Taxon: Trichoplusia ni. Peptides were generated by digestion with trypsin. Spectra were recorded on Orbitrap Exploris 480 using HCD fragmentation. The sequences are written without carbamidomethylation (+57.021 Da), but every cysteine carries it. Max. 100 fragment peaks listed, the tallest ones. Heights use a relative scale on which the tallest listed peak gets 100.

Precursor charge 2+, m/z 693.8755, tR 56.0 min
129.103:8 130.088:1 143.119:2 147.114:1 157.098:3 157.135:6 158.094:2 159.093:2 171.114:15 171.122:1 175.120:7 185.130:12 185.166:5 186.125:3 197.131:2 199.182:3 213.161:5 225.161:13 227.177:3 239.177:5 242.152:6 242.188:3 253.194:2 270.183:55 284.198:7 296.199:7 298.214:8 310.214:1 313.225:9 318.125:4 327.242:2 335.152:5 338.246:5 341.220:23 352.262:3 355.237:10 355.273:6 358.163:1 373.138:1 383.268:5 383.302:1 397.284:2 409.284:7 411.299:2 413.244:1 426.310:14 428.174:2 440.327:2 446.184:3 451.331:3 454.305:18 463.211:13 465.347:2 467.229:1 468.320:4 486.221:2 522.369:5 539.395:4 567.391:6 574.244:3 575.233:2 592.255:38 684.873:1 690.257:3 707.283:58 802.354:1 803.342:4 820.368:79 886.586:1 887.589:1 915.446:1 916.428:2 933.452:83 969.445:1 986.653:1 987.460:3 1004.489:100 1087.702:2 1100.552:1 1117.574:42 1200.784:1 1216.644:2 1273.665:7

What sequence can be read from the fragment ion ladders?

Taking the precursor at m/z 693.8755 with its charge of 2+, we get a neutral mass of 1385.736 Da.

y series, read from the C-terminus, beginning at water plus a proton (19.018):
y1 175.120: +156.102 = R
y2 335.152: +160.032 = C(+57.02)
y3 463.211: +128.059 = Q
y4 592.255: +129.044 = E
y5 707.283: +115.028 = D
y6 820.368: +113.085 = L/I
y7 933.452: +113.084 = L/I
y8 1004.489: +71.037 = A
y9 1117.574: +113.085 = L/I
y10 1216.644: +99.070 = V
y11 1273.665: +57.021 = G
Going from the last y ion to the whole peptide (MH+): 113.08 = L/I

Take a proton (1.007) as the start and read the b series from the N-terminus:
b2 171.114: +170.107 = a gap that fits A + V, or G + L/I (order open)
b3 270.183: +99.069 = V
b4 383.268: +113.085 = L/I
b5 454.305: +71.037 = A
b6 567.391: +113.086 = L/I

The peptide that matches is LGVLALLDEQCR, with a calculated mass of 1385.734 Da. The masses do not tell L from I, so that choice is not read from the ladders.

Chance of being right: 99%
Annotated peaks: 129.10 -> GV-CO internal, 143.12 -> a2, 157.10 -> GV internal, 157.14 -> LA-CO internal, 158.09 -> y1-NH3, 171.11 -> b2, 175.12 -> y1, 185.13 -> LA internal, 185.17 -> VL-CO internal, 199.18 -> LL-CO internal, 213.16 -> VL internal, 227.18 -> LL internal, 242.19 -> a3, 270.18 -> b3, 284.20 -> VLA internal, 298.21 -> LAL internal, 318.13 -> y2-NH3, 335.15 -> y2, 341.22 -> GVLA internal, 355.27 -> a4, 358.16 -> LDE internal, 373.14 -> DEQ internal, 383.27 -> b4, 397.28 -> VLAL internal, 411.30 -> LALL internal, 413.24 -> ALLD internal, 426.31 -> a5, 446.18 -> y3-NH3, 454.31 -> b5, 463.21 -> y3, 467.23 -> y7^2+, 486.22 -> LDEQ internal, 539.40 -> a6, 567.39 -> b6, 574.24 -> y4-H2O, 575.23 -> y4-NH3, 592.26 -> y4, 684.87 -> p-H2O^2+, 690.26 -> y5-NH3, 707.28 -> y5, 802.35 -> y6-H2O, 803.34 -> y6-NH3, 820.37 -> y6, 915.45 -> y7-H2O, 916.43 -> y7-NH3, 933.45 -> y7, 987.46 -> y8-NH3, 1004.49 -> y8, 1100.55 -> y9-NH3, 1117.57 -> y9, 1216.64 -> y10, 1273.67 -> y11